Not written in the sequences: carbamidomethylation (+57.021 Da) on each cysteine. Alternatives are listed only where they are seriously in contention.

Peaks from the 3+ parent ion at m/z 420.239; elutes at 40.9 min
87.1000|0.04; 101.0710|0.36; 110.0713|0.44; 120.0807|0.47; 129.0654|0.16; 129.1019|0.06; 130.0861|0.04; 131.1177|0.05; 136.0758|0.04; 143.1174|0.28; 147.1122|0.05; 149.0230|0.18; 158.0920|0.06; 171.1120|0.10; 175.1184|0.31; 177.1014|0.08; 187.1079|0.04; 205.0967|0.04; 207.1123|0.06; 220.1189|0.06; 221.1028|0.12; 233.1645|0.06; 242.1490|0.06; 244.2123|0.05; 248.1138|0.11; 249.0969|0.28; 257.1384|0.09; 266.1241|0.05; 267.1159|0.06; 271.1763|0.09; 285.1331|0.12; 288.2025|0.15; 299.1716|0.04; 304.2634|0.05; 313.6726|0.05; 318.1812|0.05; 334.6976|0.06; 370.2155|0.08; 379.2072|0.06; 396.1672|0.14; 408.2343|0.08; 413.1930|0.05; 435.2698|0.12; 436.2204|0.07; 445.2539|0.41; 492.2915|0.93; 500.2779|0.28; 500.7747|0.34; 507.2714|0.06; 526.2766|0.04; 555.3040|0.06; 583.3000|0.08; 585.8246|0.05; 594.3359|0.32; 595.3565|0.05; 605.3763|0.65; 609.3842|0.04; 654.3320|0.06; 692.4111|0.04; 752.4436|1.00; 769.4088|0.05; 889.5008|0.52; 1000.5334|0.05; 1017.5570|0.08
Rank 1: AGLQHFLGFIR, confident, 99%
Calculated mass: 1257.6982 Da
Cleavages seen: 10 of 10
From protein: HECT-type E3 ubiquitin transferase (TGGT1_295710, S7UJ61)
Residues: 6040-6050
Organism: Toxoplasma gondii
Neutral mass: 1257.695 Da
Fragment assignments:
87.1000|0.04 ?; 101.0710|0.36 a2; 110.0713|0.44 immonium H; 120.0807|0.47 immonium F; 129.0654|0.16 b2; 129.1019|0.06 ?; 130.0861|0.04 ?; 131.1177|0.05 ?; 136.0758|0.04 ?; 143.1174|0.28 int GL-CO; 147.1122|0.05 ?; 149.0230|0.18 ?; 158.0920|0.06 y1-NH3; 171.1120|0.10 int GL; 175.1184|0.31 y1; 177.1014|0.08 int GF-CO; 187.1079|0.04 ?; 205.0967|0.04 int GF; 207.1123|0.06 ?; 220.1189|0.06 ?; 221.1028|0.12 ?; 233.1645|0.06 ?; 242.1490|0.06 b3; 244.2123|0.05 ?; 248.1138|0.11 ?; 249.0969|0.28 ?; 257.1384|0.09 int HF-CO; 266.1241|0.05 int QH; 267.1159|0.06 ?; 271.1763|0.09 y2-NH3; 285.1331|0.12 int HF; 288.2025|0.15 y2; 299.1716|0.04 int GLQ; 304.2634|0.05 ?; 313.6726|0.05 ?; 318.1812|0.05 int FLG; 334.6976|0.06 ?; 370.2155|0.08 ?; 379.2072|0.06 int LQH; 396.1672|0.14 ?; 408.2343|0.08 ?; 413.1930|0.05 int QHF; 435.2698|0.12 y3; 436.2204|0.07 ?; 445.2539|0.41 y7^2+; 492.2915|0.93 y4; 500.2779|0.28 ?; 500.7747|0.34 y8-NH3^2+; 507.2714|0.06 ?; 526.2766|0.04 int LQHF; 555.3040|0.06 ?; 583.3000|0.08 ?; 585.8246|0.05 y10-NH3^2+; 594.3359|0.32 y10^2+; 595.3565|0.05 ?; 605.3763|0.65 y5; 609.3842|0.04 ?; 654.3320|0.06 b6; 692.4111|0.04 ?; 752.4436|1.00 y6; 769.4088|0.05 ?; 889.5008|0.52 y7; 1000.5334|0.05 y8-NH3; 1017.5570|0.08 y8

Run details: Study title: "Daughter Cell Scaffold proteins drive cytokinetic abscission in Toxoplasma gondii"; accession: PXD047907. Organism(s): Toxoplasma gondii GT1. Recorded for this sample: material: tachyzoites. The digest was prepared with trypsin. Recorded on Q Exactive.